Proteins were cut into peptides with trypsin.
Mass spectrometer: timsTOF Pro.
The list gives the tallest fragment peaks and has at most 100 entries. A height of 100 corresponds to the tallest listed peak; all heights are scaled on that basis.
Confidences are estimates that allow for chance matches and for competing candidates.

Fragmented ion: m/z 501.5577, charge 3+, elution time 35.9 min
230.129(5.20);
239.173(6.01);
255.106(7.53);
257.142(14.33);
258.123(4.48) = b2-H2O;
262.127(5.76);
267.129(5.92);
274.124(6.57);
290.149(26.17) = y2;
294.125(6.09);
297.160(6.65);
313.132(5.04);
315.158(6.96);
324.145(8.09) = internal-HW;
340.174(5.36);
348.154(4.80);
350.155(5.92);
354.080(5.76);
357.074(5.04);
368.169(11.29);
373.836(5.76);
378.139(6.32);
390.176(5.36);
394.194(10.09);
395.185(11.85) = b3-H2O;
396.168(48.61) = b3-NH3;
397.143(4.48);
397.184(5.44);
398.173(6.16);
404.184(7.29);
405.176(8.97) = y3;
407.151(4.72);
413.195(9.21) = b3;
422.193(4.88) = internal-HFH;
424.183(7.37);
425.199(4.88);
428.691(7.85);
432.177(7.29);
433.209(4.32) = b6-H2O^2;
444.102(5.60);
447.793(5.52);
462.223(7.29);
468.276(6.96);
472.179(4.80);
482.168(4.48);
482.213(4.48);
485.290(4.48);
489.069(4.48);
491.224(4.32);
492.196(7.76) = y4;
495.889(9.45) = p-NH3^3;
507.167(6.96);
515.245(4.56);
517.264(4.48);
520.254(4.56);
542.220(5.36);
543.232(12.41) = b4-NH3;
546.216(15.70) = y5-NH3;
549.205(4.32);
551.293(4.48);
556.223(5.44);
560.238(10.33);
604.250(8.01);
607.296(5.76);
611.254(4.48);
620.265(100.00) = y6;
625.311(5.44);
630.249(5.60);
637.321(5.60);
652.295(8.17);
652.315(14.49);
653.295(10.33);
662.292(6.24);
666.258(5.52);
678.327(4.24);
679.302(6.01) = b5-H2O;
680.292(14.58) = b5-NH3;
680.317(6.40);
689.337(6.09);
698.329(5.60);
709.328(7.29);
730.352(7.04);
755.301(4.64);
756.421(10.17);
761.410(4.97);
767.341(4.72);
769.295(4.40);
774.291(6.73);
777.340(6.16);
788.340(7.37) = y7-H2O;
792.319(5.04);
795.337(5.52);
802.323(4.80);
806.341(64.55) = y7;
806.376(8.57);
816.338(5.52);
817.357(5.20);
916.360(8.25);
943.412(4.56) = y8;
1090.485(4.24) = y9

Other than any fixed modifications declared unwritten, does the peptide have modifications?
None.

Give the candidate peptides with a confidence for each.
QFHFHWGASDDR
Probability correct: 99%
Runners-up: -

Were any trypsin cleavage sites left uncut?
Zero missed sites.

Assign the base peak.
The ion y6 gives the peak at m/z 620.265; it corresponds to the last 6 residues (GASDDR), charge 1+.

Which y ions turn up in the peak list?
y2, y3, y4, y6, y7, y8 and y9.

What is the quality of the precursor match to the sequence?
By calculation the m/z is 501.5568, which means an error of +1.7 ppm.